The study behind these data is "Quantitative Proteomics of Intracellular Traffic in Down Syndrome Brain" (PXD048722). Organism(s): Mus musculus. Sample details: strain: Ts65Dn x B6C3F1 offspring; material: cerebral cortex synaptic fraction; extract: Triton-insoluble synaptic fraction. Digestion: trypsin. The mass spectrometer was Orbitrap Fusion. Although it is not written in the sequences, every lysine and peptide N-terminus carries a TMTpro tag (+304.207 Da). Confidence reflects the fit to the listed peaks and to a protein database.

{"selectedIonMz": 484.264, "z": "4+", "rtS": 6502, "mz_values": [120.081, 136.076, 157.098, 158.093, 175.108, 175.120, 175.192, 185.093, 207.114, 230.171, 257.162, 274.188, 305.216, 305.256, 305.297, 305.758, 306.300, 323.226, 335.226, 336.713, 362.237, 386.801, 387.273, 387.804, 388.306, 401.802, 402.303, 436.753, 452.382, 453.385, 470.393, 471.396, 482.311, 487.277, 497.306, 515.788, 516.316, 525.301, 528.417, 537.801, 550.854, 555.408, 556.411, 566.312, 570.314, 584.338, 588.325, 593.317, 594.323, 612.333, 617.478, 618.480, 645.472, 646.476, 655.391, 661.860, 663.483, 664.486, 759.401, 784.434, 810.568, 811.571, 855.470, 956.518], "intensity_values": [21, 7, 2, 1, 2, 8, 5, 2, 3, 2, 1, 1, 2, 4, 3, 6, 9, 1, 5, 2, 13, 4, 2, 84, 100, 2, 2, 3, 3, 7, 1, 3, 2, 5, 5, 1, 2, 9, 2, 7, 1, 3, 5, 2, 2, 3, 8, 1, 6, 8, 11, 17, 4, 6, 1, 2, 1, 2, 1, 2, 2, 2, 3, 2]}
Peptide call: GYSFTTTAEREIVR
Est. probability: 99%
Other possibilities: nothing close
Mods: only the fixed ones | Molecular formula: C79[13C]7H137N21[15N]2O27 | Share of listed intensity explained: 29% | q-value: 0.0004 | Order taken from the database: A8-E9
Fragment matches:
175.12  y1 +R
274.19  y2 +V
387.27  y3 +I
516.32  y4 +E
336.71  y5^2+ +R
436.75  y7^2+ +AE
487.28  y8^2+ +T
537.80  y9^2+ +T
588.33  y10^2+ +T
661.86  y11^2+ +F
362.24  b1 +G
525.30  b2 +Y
612.33  b3 +S
759.40  b4 +F
158.09  y1-NH3
257.16  y2-NH3
655.39  y5-NH3
784.43  y6-NH3
855.47  y7-NH3
956.52  y8-NH3
594.32  b3-H2O
497.31  a2
584.34  a3
120.08  immonium F
136.08  immonium Y
305.22  intact tag